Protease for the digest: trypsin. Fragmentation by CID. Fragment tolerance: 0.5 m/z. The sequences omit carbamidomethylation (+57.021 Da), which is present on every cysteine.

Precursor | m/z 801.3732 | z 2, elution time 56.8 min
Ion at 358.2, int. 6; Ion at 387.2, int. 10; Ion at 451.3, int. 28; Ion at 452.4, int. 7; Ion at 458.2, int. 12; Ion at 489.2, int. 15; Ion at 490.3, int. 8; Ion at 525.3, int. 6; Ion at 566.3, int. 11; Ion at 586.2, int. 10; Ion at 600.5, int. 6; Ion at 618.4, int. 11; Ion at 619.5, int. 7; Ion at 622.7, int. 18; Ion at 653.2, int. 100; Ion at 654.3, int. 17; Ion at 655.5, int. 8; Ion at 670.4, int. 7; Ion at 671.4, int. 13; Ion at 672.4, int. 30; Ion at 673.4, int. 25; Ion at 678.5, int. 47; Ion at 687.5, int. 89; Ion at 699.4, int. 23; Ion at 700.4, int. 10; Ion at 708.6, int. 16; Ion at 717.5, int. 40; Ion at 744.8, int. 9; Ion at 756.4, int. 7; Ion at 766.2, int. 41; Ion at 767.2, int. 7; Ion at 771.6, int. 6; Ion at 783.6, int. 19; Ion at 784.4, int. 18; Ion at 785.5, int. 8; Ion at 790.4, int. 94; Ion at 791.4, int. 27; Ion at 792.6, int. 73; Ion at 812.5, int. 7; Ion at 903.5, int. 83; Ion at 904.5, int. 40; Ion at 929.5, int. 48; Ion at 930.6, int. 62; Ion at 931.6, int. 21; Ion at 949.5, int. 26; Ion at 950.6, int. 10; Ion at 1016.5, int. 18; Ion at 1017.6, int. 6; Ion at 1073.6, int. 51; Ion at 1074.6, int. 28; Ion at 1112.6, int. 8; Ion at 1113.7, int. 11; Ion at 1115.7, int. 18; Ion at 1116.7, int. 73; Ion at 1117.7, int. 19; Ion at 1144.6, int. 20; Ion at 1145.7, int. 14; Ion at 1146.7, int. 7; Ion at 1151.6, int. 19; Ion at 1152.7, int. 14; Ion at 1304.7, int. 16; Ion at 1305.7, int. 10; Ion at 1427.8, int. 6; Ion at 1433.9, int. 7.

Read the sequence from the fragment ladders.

The uncharged mass of the precursor at m/z 801.3732 (2+) is 1600.732 Da.

Reading the y ions from the C-terminus, with water plus a proton (19.018) as the start:
y? 451.3: +432.3 = a gap, not read here
y? 566.3: +115.0 = D
y? 790.4: +224.1 = perhaps H + S (order unknown)
y? 903.5: +113.1 = L/I
y? 1016.5: +113.0 = L/I
y? 1073.6: +57.1 = G
y? 1144.6: +71.0 = A
y? 1304.7: +160.1 = C(+57.02)
y? 1433.9: +129.2 = E
Gap between the last y ion and the whole peptide (MH+): 167.8 = perhaps A + P (order unknown)

Starting from a proton (1.007), the b series reads from the N-terminus:
b? 458.2: +457.2 = a gap, not read here
b? 586.2: +128.0 = perhaps K/Q, or A + G (order unknown)
b? 699.4: +113.2 = L/I
b? 812.5: +113.1 = L/I
b? 949.5: +137.0 = H
b? 1151.6: +202.1 = perhaps A + M, or D + S, or T + T (order unknown)
b? 1427.8: +276.2 = perhaps E + F, or E + M(+15.99), or L/I + Y (order unknown)
From the final b ion to the whole peptide (MH+ minus water): 155.9 = R

From b 949.5, y 566.3 and the neutral mass: 86.9 = S

That gives {167.8}ECAGLLHSD{276.2}R; these steps do not settle the rest. L is written for L/I.

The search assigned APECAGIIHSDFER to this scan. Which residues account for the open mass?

167.8 = AP (calculated 168.090)
276.2 = FE (calculated 276.111)
Total: 1600.730 Da calculated, 1600.732 Da from the precursor.

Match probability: 99%
Identified fragments:
  451.3 y3
  566.3 y4
  790.4 y6
  903.5 y7
  1016.5 y8
  1073.6 y9
  1144.6 y10
  1304.7 y11
  1433.9 y12
  717.5 y12++
  766.2 y13++
  458.2 b4
  586.2 b6
  699.4 b7
  812.5 b8
  949.5 b9
  1151.6 b11
  1427.8 b13
  671.4 a7
  653.2 y11++ or y5
  792.6 p-H2O++
  700.4 b7 isotope
  791.4 y6 isotope
  904.5 y7 isotope
  950.6 b9 isotope
  1017.6 y8 isotope
  1074.6 y9 isotope
  1145.7 y10 isotope
  1152.7 b11 isotope
  1305.7 y11 isotope